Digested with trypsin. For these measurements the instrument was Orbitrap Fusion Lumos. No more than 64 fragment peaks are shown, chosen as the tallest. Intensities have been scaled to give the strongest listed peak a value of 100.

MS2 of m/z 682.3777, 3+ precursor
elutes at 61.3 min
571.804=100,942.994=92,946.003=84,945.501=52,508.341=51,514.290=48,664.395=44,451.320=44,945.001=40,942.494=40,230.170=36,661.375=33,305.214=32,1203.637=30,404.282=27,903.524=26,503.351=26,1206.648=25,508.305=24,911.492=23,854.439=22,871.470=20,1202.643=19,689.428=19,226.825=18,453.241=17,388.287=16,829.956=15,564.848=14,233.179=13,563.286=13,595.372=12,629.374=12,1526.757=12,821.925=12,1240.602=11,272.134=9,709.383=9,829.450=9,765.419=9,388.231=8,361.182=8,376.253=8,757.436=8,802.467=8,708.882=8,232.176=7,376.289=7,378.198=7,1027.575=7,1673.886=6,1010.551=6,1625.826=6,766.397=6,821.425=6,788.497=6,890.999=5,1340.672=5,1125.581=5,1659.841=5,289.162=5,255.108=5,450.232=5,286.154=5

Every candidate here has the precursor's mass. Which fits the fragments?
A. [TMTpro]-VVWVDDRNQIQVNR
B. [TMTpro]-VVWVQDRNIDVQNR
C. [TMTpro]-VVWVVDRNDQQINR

A
b and y ions matched: 17 for A, 7 for B and 6 for C.

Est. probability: 99%
Identified fragments: y2-NH3 272.134, y2 289.162, intact tag 305.214, a1 376.289, y3 388.231, b1 404.282, b2 503.351, y8²⁺ 514.290, y9-NH3²⁺ 563.286, y9²⁺ 571.804, y5 629.374, b3 689.428, b9²⁺ 708.882, b9²⁺ M+1 709.383, y6 757.436, b10²⁺ 765.419, b4 788.497, y13²⁺ 821.425, b11²⁺ 829.450, b11²⁺ M+1 829.956, y7-NH3 854.439, y7 871.470, b5 903.524, y8-NH3 1010.551, y8 1027.575, y9-NH3 1125.581, y10-NH3 1240.602